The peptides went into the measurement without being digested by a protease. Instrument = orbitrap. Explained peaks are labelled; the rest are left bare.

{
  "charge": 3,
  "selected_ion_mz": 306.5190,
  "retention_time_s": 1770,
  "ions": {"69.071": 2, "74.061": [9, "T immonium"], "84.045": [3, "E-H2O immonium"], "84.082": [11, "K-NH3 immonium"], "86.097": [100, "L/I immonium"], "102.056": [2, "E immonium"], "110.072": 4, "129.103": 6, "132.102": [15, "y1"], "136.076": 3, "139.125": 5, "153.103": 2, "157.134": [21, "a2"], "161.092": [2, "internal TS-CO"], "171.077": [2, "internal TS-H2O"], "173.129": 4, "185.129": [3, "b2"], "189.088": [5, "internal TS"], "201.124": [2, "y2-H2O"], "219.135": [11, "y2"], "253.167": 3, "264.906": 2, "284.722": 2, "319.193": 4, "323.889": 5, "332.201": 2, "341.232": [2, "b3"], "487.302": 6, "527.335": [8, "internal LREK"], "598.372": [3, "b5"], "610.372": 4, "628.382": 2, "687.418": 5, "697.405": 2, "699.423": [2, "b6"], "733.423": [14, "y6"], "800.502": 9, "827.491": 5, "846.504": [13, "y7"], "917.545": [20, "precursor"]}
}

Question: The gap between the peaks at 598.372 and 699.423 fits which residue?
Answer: The spacing comes out at 101.051. That corresponds to threonine (T), residue mass 101.048.

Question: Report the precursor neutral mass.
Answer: Evaluating 3 × (m/z − 1.00728) gives 916.535 Da.

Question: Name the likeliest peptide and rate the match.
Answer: ALREKTSL, probability 0.98

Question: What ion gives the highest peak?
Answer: m/z 86.097: L/I immonium, the immonium ion of leucine or isoleucine.

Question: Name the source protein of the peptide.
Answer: Hyaluronan mediated motility receptor (HMMR, O75330), residues 122 to 129.